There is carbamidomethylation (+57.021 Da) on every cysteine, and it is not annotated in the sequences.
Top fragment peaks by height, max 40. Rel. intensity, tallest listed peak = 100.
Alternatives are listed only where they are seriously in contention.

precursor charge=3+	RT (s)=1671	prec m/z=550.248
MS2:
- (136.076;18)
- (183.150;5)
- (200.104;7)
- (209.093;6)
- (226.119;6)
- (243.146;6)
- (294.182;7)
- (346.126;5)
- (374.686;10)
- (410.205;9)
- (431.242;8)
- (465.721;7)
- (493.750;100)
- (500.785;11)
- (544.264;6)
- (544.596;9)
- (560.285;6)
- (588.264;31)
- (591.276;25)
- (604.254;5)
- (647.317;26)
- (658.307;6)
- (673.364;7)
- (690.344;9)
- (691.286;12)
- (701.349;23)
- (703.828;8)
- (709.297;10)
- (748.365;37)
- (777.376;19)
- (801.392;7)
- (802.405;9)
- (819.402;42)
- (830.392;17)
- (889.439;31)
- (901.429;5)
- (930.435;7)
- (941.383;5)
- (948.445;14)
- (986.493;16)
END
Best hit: HYGYTSYSVSNNEK
Chance of being right: 0.90
PTMs: none
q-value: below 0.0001
Protein match: Cathepsin B (Ctsb, G3H0L9)
Position in protein: 224-237
Taxon: Cricetulus griseus
Neutral mass: 1647.722 Da
Stretches of unproven order: H1-S6, S10-K14
Marked peaks:
591.28,y5+
777.38,y7+
136.08,immonium Y
691.29,b6-H2O+
709.30,b6+
690.34,y6+
941.38,b8-H2O+
604.25,b5-H2O+
Likely also present: NKTEDLEATSEHFK (3+, m/z 550.27): b2+ 243.15, y2+ 294.18, y3+ 431.24, y4+ 560.29, b5+ 588.26, y5+ 647.32, b6+ 701.35, y6+ 748.37, y7+ 819.40, b7+ 830.39, b8+ 901.43, y8+ 948.45

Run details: Organism of origin: Cricetulus griseus. A non-antibody-producing CHO-K1GS cell line was grown in shake flasks to compare the proteome of exponential and stationary growth phases. Cells were harvested at 96 h (exponential, n = 4 flasks) and at 168 h (stationary, n = 4 flasks) after seeding. Experimental condition: strain: CHO-K1GS (non-antibody producing); material: cell pellet; medium: CD FortiCHO with 4 mM L-glutamine; treatment: cycloheximide before harvest; dose: 100 µg/ml for 5 min; time: 96 h (exponential phase). Protein digestion was performed with trypsin. Data were collected with HCD fragmentation on Orbitrap Eclipse.